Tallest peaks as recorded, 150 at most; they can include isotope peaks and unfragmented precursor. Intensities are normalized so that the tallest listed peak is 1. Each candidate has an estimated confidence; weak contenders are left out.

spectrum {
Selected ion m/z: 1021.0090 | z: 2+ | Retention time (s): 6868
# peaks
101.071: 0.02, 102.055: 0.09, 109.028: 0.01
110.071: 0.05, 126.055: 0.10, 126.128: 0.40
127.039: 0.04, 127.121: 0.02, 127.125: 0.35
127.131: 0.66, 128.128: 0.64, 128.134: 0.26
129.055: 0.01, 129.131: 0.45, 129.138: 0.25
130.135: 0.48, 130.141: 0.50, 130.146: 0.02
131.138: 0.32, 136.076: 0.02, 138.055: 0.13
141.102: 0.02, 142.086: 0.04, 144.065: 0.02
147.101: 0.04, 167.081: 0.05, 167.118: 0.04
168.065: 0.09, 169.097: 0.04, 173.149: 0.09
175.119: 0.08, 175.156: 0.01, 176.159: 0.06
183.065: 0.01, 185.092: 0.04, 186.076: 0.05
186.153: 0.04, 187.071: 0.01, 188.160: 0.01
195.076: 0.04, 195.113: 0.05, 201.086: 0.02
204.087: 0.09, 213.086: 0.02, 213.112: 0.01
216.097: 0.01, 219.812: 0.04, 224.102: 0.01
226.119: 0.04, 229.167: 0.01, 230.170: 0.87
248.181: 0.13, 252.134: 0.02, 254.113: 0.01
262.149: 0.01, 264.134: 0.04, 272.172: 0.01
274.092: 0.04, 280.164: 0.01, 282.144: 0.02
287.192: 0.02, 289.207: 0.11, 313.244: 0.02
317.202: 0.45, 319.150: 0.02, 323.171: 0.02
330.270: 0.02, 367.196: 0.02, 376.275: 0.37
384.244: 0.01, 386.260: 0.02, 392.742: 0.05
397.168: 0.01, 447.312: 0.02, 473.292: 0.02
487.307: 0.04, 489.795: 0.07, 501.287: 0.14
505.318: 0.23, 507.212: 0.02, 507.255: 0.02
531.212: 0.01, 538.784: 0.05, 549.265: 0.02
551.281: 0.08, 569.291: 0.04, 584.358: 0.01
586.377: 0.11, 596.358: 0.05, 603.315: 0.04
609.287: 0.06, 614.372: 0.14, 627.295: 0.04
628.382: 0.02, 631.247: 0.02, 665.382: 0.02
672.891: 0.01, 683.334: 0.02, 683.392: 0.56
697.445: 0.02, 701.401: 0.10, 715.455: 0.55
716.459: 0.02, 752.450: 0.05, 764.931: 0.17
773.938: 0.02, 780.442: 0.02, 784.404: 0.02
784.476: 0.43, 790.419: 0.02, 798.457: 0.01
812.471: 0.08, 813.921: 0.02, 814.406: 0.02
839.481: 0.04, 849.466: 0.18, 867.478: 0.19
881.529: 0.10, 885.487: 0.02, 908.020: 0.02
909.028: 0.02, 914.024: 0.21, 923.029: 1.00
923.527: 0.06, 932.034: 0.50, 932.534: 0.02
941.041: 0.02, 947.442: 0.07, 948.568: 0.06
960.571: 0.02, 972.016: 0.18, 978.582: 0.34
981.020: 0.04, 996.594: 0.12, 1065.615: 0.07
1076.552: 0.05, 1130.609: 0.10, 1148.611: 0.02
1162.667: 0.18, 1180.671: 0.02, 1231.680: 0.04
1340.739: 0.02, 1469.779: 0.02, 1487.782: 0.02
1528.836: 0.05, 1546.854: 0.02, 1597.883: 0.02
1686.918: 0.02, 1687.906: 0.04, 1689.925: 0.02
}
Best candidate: [+229.1629]-SPSLS[+79.9663]PSPPS[+79.9663]PIEK[+229.1629] (99%)
Mods: a TMT 6/10/11-plex tag on the N-terminus, phosphorylation on S5, phosphorylation on S10 and a TMT 6/10/11-plex tag on K14
Monoisotopic mass: 2039.9987 Da
Intensity explained: 65%
Bond coverage: 7 of 13
Protein: Microtubule-associated protein 1B (Map1b, P14873)
Protein positions: 1251-1264
Taxon: Mus musculus
Order not shown by the fragments: P2-S3, S5-S7, P8-S10, P11-I12
Fragment ions:
ion	m/z
immonium E	102.06
reporter	126.13
reporter	127.12
reporter	127.13
reporter	127.13
reporter	128.13
reporter	128.13
reporter	129.13
reporter	129.14
reporter	130.14
reporter	130.14
reporter	130.15
reporter	131.14
int PS-H2O	167.08
int PP-CO	167.12
int PS	185.09
int PP	195.11
whole tag	230.17
int PSP-H2O	264.13
int PSP	282.14
a1	289.21
b1	317.20
y1	376.28
a2	386.26
a3	473.29
y2-H2O	487.31
y7-H3PO4++	489.80
b3	501.29
y2	505.32
y7++	538.78
a4	586.38
b4-H2O	596.36
b4	614.37
b5-H3PO4	683.39
y4-H2O	697.45
y4	715.46
y4 iso1	716.46
b6-H3PO4	780.44
y5-H3PO4	784.48
y13-H3PO4++	813.92
b7-H3PO4	867.48
y6-H3PO4	881.53
b7-H2O	947.44
prec-H3PO4++	972.02
y7-H3PO4	978.58
y8-H3PO4	1065.62
y7	1076.55
y9-H3PO4	1162.67

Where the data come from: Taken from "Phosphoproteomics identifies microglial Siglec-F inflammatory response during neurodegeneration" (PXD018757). Species of origin: Mus musculus. Urea lysis, trypsin digestion, TMT 6/10-plex labelling, pTyr IP plus IMAC, pSer/pThr motif IP, high-pH fractionation, Fe-NTA; nanoLC-MS/MS on Q Exactive Plus/HF-X Orbitrap, HCD. Conditions of this sample: method: TMT labelled, phosphopeptide enrichment, LC-MS/MS. Digestion enzyme: trypsin. Spectra were acquired by HCD fragmentation.